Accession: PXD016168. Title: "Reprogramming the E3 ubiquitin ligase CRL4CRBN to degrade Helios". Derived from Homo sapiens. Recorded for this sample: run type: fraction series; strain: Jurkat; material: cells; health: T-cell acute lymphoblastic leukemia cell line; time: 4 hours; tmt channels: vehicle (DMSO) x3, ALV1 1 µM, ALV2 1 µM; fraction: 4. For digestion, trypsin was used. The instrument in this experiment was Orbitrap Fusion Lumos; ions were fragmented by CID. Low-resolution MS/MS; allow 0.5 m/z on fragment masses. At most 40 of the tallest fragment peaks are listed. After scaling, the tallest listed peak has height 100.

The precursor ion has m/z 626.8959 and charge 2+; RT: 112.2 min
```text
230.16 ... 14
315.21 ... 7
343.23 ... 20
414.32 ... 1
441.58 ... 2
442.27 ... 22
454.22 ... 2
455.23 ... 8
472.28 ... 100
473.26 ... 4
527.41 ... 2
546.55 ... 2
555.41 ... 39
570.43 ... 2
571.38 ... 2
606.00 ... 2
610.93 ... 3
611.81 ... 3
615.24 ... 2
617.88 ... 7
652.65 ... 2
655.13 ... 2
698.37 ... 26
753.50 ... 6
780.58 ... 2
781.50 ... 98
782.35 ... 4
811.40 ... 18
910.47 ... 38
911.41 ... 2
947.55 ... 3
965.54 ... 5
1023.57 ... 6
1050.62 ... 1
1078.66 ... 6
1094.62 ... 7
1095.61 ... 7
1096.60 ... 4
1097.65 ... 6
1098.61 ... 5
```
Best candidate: (tmt)-IVLPEPSIR
Match probability: 99%
Chemical formula: C55[13C]4H102N13[15N]O15
Calculated mass: 1251.7754 Da
Precursor error: +1.5 ppm
Intensity explained: 85%
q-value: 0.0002
From protein: G protein-coupled receptor kinase 3 (GRK3, P35626)
Position in protein: 32-40
Precursor neutral mass: 1251.777 Da
Annotation:
ion	m/z
a1	315.21
b1	343.23
a2	414.32
b2	442.27
y4-H2O	454.22
y4-NH3	455.23
y4	472.28
y4 isotope	473.26
a3	527.41
b3	555.41
prec-H2O²⁺	617.88
y6	698.37
a5	753.50
b5	781.50
b5 isotope	782.35
y7	811.40
y8	910.47
y8 isotope	911.41
b7-H2O	947.55
b7	965.54
b8	1078.66